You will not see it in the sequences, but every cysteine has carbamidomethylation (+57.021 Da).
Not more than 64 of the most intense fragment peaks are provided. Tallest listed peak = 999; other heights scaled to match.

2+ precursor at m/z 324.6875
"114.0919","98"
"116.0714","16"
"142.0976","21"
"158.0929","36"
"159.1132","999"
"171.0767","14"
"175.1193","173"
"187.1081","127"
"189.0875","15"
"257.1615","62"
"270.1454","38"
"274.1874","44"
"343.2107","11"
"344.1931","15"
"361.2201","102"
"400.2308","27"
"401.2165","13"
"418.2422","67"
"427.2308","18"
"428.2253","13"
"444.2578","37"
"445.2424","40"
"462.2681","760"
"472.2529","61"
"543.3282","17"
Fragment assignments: {"y(1) +R": 175.1193, "y(2) +V": 274.1874, "y(3) +S": 361.2201, "y(4) +T": 462.2681, "b(2) +SV": 187.1081, "y(1)-NH3": 158.0929, "y(2)-NH3": 257.1615, "y(3)-H2O": 343.2107, "y(3)-NH3": 344.1931, "y(4)-H2O": 444.2578, "y(4)-NH3": 445.2424, "y(5)-H2O": 543.3282, "b(3)-H2O": 270.1454, "a(2)": 159.1132, "internal TS-H2O": 171.0767, "internal TS": 189.0875}
Possible identities:
* SVTSVR - 0.95
Modifications: none; Chemical formula: C26H49N9O10; Theoretical neutral mass: 647.3602 Da; Error: +0.3 ppm; Bond coverage: 4 of 5; Precursor neutral mass: 647.360 Da; Stretches of unproven order: S1-V2

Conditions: Sample species: Homo sapiens. Protein digestion was performed with trypsin. Fragmentation technique: HCD.